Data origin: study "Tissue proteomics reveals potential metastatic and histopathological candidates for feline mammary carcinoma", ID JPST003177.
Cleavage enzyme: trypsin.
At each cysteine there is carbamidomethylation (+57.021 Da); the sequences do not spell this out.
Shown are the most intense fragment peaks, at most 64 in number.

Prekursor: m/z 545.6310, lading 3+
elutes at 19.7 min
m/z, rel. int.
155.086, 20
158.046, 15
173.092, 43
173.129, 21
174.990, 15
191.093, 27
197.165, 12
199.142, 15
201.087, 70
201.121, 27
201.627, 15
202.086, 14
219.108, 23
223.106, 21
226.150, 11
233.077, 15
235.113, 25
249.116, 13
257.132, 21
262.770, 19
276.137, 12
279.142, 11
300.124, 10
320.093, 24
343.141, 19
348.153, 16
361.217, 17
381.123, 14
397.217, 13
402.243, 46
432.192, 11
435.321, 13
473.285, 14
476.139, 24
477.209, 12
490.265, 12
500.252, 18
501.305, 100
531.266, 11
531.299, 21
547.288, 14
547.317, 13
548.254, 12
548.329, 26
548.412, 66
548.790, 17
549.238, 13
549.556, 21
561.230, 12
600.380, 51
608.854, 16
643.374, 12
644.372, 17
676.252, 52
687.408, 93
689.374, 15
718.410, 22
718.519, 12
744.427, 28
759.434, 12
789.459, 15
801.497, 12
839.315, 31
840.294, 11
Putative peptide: AEFAEISKLVTDLAK
Conf.: 90%
Elemental formula: C74H123N17O24; Mass error: -13.1 ppm; Cleavages seen: 4 of 14; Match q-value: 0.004; Measured neutral mass: 1633.871 Da; Order not fixed by the main ion series: A1-E2, E5-V10, T11-K15
What each peak is:
173.092,a2
201.087,b2
201.121,y2-NH3
348.153,b3
547.317,y5
608.854,y11 2+
644.372,y12 2+